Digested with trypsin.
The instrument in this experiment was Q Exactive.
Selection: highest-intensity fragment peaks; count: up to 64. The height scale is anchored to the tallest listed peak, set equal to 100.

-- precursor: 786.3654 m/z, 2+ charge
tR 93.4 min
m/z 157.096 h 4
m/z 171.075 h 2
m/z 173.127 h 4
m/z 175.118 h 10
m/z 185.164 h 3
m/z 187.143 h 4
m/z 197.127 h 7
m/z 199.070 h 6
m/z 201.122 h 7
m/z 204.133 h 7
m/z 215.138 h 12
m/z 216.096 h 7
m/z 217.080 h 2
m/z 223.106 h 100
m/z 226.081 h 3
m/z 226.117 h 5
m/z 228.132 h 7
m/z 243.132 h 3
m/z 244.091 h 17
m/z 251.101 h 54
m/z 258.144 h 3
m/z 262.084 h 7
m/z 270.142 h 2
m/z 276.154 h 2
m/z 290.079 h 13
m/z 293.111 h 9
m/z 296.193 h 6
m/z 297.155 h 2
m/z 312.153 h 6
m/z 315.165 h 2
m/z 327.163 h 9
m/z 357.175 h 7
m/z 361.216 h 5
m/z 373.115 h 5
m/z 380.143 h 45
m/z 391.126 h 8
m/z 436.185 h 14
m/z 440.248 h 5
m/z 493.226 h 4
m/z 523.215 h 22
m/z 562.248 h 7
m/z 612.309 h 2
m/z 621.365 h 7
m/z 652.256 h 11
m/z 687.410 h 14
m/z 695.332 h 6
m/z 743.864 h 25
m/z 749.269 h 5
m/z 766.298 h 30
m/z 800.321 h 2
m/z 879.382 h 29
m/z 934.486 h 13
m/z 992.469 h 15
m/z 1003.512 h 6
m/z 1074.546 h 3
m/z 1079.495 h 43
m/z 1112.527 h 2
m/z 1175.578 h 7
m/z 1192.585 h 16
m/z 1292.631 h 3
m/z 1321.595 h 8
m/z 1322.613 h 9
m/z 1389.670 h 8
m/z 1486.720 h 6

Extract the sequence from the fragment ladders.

At charge 2+, a precursor m/z of 786.3654 gives a neutral mass of 1570.716 Da.

For the y series, read from the C-terminus and start from water plus a proton (19.018):
y2 276.154: +257.136 = a gap that may be A + W, or E + K, or R + T (this step gives no order)
y3 436.185: +160.031 = C(+57.02)
y4 523.215: +87.030 = S
y5 652.256: +129.041 = E
y6 766.298: +114.042 = N
y7 879.382: +113.084 = L/I
y8 992.469: +113.087 = L/I
y9 1079.495: +87.026 = S
y10 1192.585: +113.090 = L/I
The whole peptide (MH+) lies 379.14 above the last y ion, matching residues not identified by this step

For the b series, read from the N-terminus and start from a proton (1.007):
b2 251.101: +250.094 = a gap that may be S + Y (this step gives no order)
b3 380.143: +129.042 = E
b4 493.226: +113.083 = L/I

The steps fix <250.094>ELSLLNESC[Carbamidomethyl]<257.136>, where a mass stands for residues that they leave open. L stands for leucine or isoleucine, which have the same mass.

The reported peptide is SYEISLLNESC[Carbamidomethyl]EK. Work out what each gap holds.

- SY: calculated 250.095, observed 250.094
- EK: calculated 257.138, observed 257.136
The peptide's calculated mass is 1570.718 Da.

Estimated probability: 99%
Labelled peaks:
173.127: internal IS-CO
199.070: internal ES-H2O
201.122: internal IS
215.138: internal EI-CO
216.096: internal NE-CO
217.080: internal ES
223.106: a2
226.081: internal NE-H2O
228.132: internal LN
243.132: internal EI
244.091: internal NE
251.101: b2
258.144: y2-H2O
262.084: internal C[Carbamidomethyl]E-CO
276.154: y2
290.079: internal C[Carbamidomethyl]E
293.111: internal YE
357.175: internal LNE
380.143: b3
436.185: y3
493.226: b4
523.215: y4
562.248: b5-H2O
652.256: y5
749.269: y6-NH3
766.298: y6
879.382: y7
992.469: y8
1079.495: y9
1192.585: y10